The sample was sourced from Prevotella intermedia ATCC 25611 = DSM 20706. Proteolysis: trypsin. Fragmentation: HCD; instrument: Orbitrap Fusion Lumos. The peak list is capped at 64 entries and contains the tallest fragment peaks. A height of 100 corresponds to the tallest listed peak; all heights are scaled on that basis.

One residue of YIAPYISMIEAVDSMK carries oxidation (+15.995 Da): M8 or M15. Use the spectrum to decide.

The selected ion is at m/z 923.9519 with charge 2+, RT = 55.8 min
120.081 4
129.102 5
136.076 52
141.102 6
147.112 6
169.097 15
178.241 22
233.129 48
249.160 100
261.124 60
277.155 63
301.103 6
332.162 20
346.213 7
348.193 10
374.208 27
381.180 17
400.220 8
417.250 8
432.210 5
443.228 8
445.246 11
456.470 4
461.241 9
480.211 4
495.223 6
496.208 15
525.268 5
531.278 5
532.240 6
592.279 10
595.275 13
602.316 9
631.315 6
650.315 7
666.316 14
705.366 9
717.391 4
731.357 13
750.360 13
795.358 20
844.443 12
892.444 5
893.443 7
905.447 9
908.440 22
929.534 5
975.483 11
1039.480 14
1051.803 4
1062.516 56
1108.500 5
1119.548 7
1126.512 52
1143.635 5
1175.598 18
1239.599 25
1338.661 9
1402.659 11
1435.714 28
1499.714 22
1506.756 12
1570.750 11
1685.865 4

Take y3 at 381.180, y7 at 795.358 and y8 at 908.440: this evidence fits M15 and not M8. The modification resides on M15; written in full, YIAPYISMIEAVDSM[+15.9949]K.

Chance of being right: 99%
Peak labels: 129.102 (y1-H2O); 136.076 (Imm-Y); 141.102 (int. AP-CO); 147.112 (y1); 169.097 (int. AP); 233.129 (int. PY-CO); 249.160 (a2); 261.124 (int. PY); 277.155 (b2); 332.162 (int. APY); 348.193 (b3); 374.208 (int. PYI); 381.180 (y3); 417.250 (a4); 432.210 (y4-CH4SO); 445.246 (b4); 461.241 (int. PYIS); 496.208 (y4); 531.278 (y5-CH4SO); 592.279 (int. PYISM); 595.275 (y5); 602.316 (y6-CH4SO); 666.316 (y6); 705.366 (int. PYISMI); 731.357 (y7-CH4SO); 750.360 (y13 2+); 795.358 (y7); 844.443 (y8-CH4SO); 908.440 (y8); 975.483 (y9-CH4SO); 1039.480 (y9); 1062.516 (y10-CH4SO); 1108.500 (y10-H2O); 1126.512 (y10); 1175.598 (y11-CH4SO); 1239.599 (y11); 1338.661 (y12-CH4SO); 1402.659 (y12); 1435.714 (y13-CH4SO); 1499.714 (y13); 1506.756 (y14-CH4SO); 1570.750 (y14)